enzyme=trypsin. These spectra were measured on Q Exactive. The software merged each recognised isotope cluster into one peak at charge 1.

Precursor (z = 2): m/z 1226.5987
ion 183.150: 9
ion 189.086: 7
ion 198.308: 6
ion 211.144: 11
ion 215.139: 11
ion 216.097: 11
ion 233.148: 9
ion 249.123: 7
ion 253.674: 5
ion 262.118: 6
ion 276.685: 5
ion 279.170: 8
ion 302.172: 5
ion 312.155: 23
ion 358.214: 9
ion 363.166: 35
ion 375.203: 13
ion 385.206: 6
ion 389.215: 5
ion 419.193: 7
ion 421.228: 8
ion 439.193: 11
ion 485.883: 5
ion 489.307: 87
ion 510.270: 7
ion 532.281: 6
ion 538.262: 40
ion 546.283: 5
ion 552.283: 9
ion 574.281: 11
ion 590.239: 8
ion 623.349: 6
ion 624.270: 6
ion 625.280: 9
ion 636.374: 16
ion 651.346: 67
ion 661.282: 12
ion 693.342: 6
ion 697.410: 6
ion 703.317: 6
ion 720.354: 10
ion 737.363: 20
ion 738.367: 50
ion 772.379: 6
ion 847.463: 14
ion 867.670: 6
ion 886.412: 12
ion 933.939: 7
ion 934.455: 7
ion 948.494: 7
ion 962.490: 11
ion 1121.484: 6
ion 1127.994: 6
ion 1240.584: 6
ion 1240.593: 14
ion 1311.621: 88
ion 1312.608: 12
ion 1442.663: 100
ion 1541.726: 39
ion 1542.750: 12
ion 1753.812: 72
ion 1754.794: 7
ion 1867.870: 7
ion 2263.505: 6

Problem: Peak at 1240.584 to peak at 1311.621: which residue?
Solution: Observed difference: 71.037. Matching residue: alanine (A). Residue mass: 71.037.

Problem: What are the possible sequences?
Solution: VSDHVLPVDYDAMVETLFTSTL
Est. probability: 0.99

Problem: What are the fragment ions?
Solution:
183.150,int. LP-CO
189.086,int. TS
211.144,int. LP
215.139,y2-H2O
233.148,y2
249.123,int. FT
302.172,y3-H2O
312.155,int. PVD
421.228,y4
439.193,b4
510.270,a5
538.262,b5
623.349,a6
651.346,b6
661.282,int. PVDYDA
847.463,b8
886.412,b16++
933.939,b17-H2O++
962.490,b9
1240.584,b11
1311.621,b12
1442.663,b13
1541.726,b14
1753.812,b16-H2O

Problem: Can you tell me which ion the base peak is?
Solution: Ion: b13. m/z: 1442.663. Corresponds to the first 13 residues (VSDHVLPVDYDAM), charge 1+.

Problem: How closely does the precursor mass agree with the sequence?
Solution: Calculation gives m/z 1226.6012, hence an error of -2.1 ppm.